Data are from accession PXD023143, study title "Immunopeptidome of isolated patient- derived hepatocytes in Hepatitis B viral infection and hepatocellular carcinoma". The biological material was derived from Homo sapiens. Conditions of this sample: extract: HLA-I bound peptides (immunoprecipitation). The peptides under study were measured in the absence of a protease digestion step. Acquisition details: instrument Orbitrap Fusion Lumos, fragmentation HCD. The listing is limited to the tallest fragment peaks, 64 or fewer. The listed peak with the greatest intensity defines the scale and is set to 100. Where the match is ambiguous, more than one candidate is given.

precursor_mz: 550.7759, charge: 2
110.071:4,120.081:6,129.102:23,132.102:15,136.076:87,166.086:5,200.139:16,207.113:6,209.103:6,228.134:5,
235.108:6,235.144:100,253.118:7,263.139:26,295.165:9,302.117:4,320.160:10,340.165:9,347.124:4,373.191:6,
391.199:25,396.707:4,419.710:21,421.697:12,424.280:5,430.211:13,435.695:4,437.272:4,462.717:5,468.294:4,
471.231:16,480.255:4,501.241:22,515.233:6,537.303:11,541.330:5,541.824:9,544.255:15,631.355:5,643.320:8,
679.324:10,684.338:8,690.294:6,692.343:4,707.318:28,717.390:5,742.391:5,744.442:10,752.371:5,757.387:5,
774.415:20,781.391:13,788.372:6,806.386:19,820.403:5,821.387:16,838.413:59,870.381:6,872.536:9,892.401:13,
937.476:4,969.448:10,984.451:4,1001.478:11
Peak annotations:
a2: 235.144
imm Y: 136.076
y7: 838.413
b2: 263.139
y6(2+): 391.199
y8(2+): 501.241
y7(2+): 419.710
y7-CH4SO: 774.415
b7: 806.386
y7-NH3: 821.387
y1: 132.102
GPM(+15.99)K internal: 430.211
y6: 781.391
y4: 537.303
y8: 1001.478
b3: 320.160
b8: 969.448
y2: 295.165
y5: 684.338
b7-H2O: 788.372
PM(+15.99)K internal: 373.191
y6-CH4SO: 717.390
b7-CH4SO: 742.391
GPM(+15.99) internal: 302.117
b6: 692.343
y8-NH3: 984.451
y8-CH4SO: 937.476
Ranked matches:
- VYGPM(+15.99)KNYL (99%)
Elemental formula: C51H77N11O14S; Calculated monoisotopic mass: 1099.5372 Da; Explained intensity: 64%; Bond coverage: 8 of 8; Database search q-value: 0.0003; Source protein: Aminopeptidase N (ANPEP, P15144); Residues: 714-722; Protein's organism: Homo sapiens